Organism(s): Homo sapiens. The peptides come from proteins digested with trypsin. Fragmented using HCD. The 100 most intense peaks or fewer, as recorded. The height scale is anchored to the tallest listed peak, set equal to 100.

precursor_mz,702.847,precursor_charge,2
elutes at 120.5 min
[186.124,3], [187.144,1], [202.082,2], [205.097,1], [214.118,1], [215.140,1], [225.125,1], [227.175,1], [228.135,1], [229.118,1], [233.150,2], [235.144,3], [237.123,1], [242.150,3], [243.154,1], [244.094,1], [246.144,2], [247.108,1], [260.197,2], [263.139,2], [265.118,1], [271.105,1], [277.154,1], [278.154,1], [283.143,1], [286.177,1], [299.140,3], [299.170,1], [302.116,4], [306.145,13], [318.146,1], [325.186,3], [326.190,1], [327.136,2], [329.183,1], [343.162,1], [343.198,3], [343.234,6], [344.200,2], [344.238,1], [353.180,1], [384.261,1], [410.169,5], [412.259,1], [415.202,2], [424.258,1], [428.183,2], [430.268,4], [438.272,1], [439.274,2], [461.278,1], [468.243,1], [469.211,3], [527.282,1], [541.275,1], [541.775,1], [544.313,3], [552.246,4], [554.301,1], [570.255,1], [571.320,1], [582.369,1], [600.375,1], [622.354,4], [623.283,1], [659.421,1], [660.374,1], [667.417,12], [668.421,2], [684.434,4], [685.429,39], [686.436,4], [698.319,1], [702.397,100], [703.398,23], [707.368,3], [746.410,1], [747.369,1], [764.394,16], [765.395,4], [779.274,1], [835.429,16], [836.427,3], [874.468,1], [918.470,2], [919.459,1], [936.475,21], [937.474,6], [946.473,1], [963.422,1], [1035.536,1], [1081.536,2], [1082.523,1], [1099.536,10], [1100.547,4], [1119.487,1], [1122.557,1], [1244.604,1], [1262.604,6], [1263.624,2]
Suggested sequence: (carb)-VYYTAGYNSPVK
Assignment confidence: high, 99%
Also possible: none found
Mods: carbamylation on the N-terminus | Elemental formula: C65H93N15O20 | Monoisotopic mass: 1403.6721 Da | Explained intensity: 38% | Bonds covered: 9 of 11 | Protein match: Heme-binding protein 2 (HEBP2, Q9Y5Z4) | Measured neutral mass: 1403.679 Da | Residues the ladder does not order: P10-K12
Annotation: 202.08: internal-NS; 237.12: internal-YT-CO; 247.11: internal-YT-H2O; 265.12: internal-YT; 278.15: a2; 299.14: internal-YY-CO; 306.15: b2; 327.14: internal-YY; 343.23: y3; 344.24: y3 M+1; 410.17: internal-YYT-H2O; 412.26: y4-H2O; 428.18: internal-YYT; 430.27: y4; 469.21: b3; 527.28: y5-NH3; 541.28: y10-H2O++; 541.78: y10-H2O++ M+1; 544.31: y5; 552.25: b4-H2O; 570.26: b4; 623.28: b5-H2O; 698.32: b6; 707.37: y6; 747.37: y7-NH3; 764.39: y7; 765.40: y7 M+1; 835.43: y8; 836.43: y8 M+1; 918.47: y9-H2O; 919.46: y9-NH3; 936.48: y9; 937.47: y9 M+1; 1081.54: y10-H2O; 1082.52: y10-NH3; 1099.54: y10; 1100.55: y10 M+1; 1244.60: y11-H2O; 1262.60: y11